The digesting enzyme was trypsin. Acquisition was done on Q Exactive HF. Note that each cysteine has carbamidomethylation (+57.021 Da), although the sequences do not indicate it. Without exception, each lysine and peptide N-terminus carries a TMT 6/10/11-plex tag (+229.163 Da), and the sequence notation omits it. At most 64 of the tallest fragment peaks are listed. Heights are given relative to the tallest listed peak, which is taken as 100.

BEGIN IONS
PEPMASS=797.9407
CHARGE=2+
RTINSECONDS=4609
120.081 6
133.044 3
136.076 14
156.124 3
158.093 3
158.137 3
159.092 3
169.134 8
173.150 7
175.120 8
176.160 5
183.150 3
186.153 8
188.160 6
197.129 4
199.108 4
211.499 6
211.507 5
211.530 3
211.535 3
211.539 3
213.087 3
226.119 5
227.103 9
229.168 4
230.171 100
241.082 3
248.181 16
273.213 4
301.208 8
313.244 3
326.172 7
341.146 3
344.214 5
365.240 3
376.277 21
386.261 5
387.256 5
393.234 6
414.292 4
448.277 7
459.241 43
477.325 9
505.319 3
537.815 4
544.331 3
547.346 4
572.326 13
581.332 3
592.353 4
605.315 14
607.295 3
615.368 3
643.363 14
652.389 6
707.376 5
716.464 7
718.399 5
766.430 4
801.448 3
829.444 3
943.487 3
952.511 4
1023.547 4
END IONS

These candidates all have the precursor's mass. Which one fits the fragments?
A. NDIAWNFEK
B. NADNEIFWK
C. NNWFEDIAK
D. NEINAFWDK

Answer: A (NDIAWNFEK). The matched b and y ions number 12 for A, 2 for B, 2 for C and 2 for D.

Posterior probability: 90%
Ions assigned: immonium F at 120.081, immonium W at 159.092, cleaved tag at 230.171, b(1) at 344.214, y(1) at 376.277, b(2) at 459.241, y(2) at 505.319, a(3) at 544.331, b(3) at 572.326, a(4) at 615.368, b(4) at 643.363, y(3) at 652.389, y(4) at 766.430, a(5) at 801.448, b(5) at 829.444, b(6) at 943.487, y(5) at 952.511, y(6) at 1023.547